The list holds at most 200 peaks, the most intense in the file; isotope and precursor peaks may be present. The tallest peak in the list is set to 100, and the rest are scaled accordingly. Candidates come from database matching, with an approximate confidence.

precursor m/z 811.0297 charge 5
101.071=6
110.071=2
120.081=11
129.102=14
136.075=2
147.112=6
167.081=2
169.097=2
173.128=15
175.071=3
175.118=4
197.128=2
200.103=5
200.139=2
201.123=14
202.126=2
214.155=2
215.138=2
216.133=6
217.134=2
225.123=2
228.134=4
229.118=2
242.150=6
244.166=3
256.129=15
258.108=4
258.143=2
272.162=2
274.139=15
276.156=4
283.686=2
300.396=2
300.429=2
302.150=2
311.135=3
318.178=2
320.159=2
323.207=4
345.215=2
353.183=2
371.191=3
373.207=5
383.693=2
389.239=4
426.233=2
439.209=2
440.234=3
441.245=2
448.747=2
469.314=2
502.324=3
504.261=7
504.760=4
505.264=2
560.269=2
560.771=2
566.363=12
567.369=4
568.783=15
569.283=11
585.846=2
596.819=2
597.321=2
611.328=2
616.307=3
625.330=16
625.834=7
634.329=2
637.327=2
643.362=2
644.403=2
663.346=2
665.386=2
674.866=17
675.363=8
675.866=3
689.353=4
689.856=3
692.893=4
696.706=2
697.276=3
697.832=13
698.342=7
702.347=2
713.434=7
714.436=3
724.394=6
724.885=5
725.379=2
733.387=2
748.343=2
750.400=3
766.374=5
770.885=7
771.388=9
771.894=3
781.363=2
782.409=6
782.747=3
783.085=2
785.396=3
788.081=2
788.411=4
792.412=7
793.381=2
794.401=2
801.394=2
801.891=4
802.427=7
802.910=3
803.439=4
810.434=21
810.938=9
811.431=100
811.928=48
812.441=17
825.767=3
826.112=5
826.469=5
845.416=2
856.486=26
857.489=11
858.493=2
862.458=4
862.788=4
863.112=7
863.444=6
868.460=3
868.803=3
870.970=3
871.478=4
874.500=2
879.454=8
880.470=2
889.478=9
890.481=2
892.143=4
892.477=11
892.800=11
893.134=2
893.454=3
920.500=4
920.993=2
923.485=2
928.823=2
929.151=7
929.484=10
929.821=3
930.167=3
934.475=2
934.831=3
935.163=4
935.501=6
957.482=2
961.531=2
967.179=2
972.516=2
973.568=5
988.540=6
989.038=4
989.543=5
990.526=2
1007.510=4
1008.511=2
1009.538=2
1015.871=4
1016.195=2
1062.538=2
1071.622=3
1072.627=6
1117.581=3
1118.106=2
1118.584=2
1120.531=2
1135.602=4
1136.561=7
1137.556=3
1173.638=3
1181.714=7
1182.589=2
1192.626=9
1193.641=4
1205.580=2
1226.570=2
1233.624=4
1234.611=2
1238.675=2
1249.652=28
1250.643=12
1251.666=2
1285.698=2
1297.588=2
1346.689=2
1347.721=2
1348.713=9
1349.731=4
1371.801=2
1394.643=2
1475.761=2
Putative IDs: not identified
Measured neutral mass: 4050.112 Da

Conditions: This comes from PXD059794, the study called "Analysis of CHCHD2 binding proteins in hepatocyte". Sample source (organism): Mus musculus. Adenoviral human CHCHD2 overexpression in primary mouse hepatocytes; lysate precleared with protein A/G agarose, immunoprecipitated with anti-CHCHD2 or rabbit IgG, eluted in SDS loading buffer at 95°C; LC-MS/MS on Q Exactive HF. Digestion of the proteins employed trypsin. The instrument was Q Exactive HF.